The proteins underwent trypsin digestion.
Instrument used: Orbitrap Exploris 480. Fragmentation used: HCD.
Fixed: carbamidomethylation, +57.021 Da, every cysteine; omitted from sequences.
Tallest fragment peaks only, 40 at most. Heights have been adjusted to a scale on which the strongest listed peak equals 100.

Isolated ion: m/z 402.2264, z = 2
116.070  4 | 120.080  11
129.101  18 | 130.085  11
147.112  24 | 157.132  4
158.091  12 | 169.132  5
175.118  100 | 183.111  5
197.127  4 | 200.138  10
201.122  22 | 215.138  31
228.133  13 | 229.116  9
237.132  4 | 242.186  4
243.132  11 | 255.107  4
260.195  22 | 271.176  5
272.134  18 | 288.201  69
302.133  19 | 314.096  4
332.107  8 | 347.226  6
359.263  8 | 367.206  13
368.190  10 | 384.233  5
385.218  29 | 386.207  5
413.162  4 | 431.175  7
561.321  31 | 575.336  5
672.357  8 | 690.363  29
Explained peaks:
129.10 y1-H2O
130.09 y1-NH3
147.11 y1
215.14 a2
242.19 y2-H2O
243.13 b2
260.20 y2
302.13 int. SDV
314.10 int. ESD-H2O
332.11 int. ESD
359.26 y3
431.18 int. ESDV
561.32 y5
672.36 y6-H2O
690.36 y6
Interpretation: LESDVLK - 0.90; alternatively LEDSVLK - 0.05
Different peptides fit this precursor.
Modified residues: none | Theoretical neutral mass: 802.4436 Da | Explained intensity: 39% | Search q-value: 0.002 | Observed mass: 802.438 Da | Peptide ends: one end was not made by the enzyme